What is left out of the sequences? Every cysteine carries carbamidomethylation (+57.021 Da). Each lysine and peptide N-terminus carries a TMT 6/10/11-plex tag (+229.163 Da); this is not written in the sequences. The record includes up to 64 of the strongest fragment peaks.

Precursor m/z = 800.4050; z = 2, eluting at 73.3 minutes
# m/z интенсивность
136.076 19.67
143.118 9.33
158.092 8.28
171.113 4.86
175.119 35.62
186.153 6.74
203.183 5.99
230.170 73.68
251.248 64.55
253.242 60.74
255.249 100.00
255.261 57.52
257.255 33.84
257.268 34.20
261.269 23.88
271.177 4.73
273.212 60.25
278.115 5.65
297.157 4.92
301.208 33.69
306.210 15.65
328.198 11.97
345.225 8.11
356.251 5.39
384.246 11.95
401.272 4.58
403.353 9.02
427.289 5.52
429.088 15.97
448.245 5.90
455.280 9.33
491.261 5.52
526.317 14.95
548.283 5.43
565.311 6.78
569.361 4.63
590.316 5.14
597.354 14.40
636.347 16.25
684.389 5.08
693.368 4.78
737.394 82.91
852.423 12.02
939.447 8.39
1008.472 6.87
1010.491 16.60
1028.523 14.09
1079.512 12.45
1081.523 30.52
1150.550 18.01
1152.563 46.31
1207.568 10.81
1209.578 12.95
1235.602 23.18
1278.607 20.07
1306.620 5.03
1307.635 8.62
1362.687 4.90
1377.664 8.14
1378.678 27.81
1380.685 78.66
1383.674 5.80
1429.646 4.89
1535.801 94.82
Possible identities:
1. AM[Oxidation]AAASDTAGYGIR (0.99)
Calculated monoisotopic mass: 1598.7925 Da
Cleavages seen: 11 of 13
Protein's organism: Cyprinodon variegatus
Ion assignments: 175.119 = y1, 345.225 = y3, 565.311 = y5, 636.347 = y6, 737.394 = y7, 852.423 = y8, 939.447 = y9, 1010.491 = y10, 1081.523 = y11, 1152.563 = y12, 301.208 = b1, 448.245 = b2, 590.316 = b4, 158.092 = y1-NH3, 271.177 = y2-NH3, 328.198 = y3-NH3, 491.261 = y4-NH3, 548.283 = y5-NH3, 1235.602 = y13-CH4SO, 384.246 = b2-CH4SO, 455.280 = b3-CH4SO, 526.317 = b4-CH4SO, 597.354 = b5-CH4SO, 684.389 = b6-CH4SO, 1028.523 = b10-CH4SO, 273.212 = a1, 278.115 = internal GYG, 136.076 = Y immonium, 230.170 = tag ion

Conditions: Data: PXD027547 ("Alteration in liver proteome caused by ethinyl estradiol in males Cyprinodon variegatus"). Sample source (organism): Cyprinodon variegatus. Sample conditions: run type: fraction series; material: liver; sex: male; TMT mix: 5 ethinyl estradiol 100 ng/L pools and 5 solvent control (DMSO) pools; time: 7 days exposure. Digestion enzyme: trypsin. Spectrometer: LTQ Orbitrap Elite.